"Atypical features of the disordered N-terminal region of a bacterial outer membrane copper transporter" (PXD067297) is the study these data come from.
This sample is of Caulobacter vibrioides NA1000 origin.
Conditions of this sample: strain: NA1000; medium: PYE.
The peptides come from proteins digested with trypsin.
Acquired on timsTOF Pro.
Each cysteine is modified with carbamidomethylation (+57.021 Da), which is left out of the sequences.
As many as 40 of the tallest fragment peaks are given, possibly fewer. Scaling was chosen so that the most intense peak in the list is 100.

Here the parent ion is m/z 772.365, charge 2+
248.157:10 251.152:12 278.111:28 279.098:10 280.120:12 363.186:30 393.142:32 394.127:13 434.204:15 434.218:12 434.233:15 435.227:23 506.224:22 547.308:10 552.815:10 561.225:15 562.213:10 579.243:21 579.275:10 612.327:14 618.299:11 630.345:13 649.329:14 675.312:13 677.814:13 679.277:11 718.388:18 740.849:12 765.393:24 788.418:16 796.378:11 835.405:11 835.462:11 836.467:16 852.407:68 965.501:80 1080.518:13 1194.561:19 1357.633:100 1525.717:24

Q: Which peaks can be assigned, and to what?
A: y2+ 248.157; y3+ 363.186; y4+ 434.218; y5+ 547.308; y8+ 852.407; y9+ 965.501; y10+ 1080.518; y11+ 1194.561; y12+ 1357.633; b5+ 579.243; y6-H2O+ 630.345; b5-H2O+ 561.225; b5-NH3+ 562.213; internal YN 278.111; internal YND 393.142; internal YNDL 506.224

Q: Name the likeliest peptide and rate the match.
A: SVYNDLGM[Oxidation]TLADTK
Certainty: firm

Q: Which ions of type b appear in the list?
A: b5.

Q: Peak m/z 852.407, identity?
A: m/z 852.407 is labelled y8+, which refers to the last 8 residues (GMTLADTK), charge 1+.

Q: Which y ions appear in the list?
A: y2, y3, y4, y5, y8, y9, y10, y11 and y12.

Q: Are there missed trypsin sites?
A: None were missed.